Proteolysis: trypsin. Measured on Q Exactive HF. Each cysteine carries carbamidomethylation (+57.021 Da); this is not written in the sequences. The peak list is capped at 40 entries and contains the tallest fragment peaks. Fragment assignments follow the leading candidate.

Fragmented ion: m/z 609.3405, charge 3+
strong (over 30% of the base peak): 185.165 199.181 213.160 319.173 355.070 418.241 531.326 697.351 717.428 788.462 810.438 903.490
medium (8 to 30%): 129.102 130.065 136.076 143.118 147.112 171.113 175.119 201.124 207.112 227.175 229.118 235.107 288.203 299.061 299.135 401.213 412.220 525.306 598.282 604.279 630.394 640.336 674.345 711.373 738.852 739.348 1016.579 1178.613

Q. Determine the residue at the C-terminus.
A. R = arginine.

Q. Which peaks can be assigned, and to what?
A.
- 175.119: y1
- 319.173: y3
- 418.241: y4
- 531.326: y5
- 630.394: y6
- 717.428: y7
- 788.462: y8
- 903.490: y9
- 1016.579: y10
- 213.160: b2
- 697.351: b7
- 810.438: b8
- 401.213: y4-NH3
- 1178.613: b12-H2O
- 185.165: a2
- 143.118: VA-CO internal
- 171.113: VA internal
- 199.181: LI-CO internal
- 201.124: ID-CO internal
- 227.175: LI internal
- 229.118: ID internal
- 299.135: PSN internal
- 412.220: PSNL internal
- 525.306: PSNLI internal

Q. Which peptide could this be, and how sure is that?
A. IVADPSNLIDASVIVGSR
Confidence in the match: 0.99

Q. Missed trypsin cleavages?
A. No missed sites.

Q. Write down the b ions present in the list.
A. b2, b7 and b8.

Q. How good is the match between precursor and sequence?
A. The calculated m/z equals 609.3388; accordingly, the error equals +2.8 ppm.